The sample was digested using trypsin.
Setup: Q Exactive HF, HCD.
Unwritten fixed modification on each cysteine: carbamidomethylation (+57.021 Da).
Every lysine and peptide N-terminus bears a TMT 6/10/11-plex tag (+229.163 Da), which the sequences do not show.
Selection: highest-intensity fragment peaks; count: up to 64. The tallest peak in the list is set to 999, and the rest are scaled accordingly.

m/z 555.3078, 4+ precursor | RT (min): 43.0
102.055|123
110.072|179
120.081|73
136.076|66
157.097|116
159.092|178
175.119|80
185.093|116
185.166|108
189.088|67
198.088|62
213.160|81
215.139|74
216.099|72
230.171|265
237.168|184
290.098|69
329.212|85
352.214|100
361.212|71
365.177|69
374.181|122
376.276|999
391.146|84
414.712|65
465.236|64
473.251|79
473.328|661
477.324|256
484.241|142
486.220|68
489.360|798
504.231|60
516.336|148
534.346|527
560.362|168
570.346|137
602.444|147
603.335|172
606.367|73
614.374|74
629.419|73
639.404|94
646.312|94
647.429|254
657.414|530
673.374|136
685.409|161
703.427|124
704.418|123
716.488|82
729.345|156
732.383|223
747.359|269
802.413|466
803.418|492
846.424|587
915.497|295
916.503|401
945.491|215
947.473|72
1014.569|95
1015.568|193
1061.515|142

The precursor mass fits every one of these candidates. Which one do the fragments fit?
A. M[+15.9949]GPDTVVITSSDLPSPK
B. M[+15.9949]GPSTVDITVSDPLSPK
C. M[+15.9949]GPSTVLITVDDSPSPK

A, that is, M[+15.9949]GPDTVVITSSDLPSPK. Matched b and y ions per candidate: 10 for A, 4 for B and 6 for C.

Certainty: very strong
Assigned peaks:
376.276	y1
473.328	y2
846.424	b6
657.414	y4
747.359	b5
230.171	cleaved tag
945.491	b7
237.168	y2^2+
560.362	y3
729.345	b5-H2O
639.404	y4-H2O
646.312	b4
329.212	y4^2+
391.146	internal-TSSD
290.098	internal-SSD
Likely also present: LSQDEIVLGTK [z=3] - y2 477.324, y3 534.346, y4 647.429, b4 673.374, b5 802.413, b6 915.497, b7 1014.569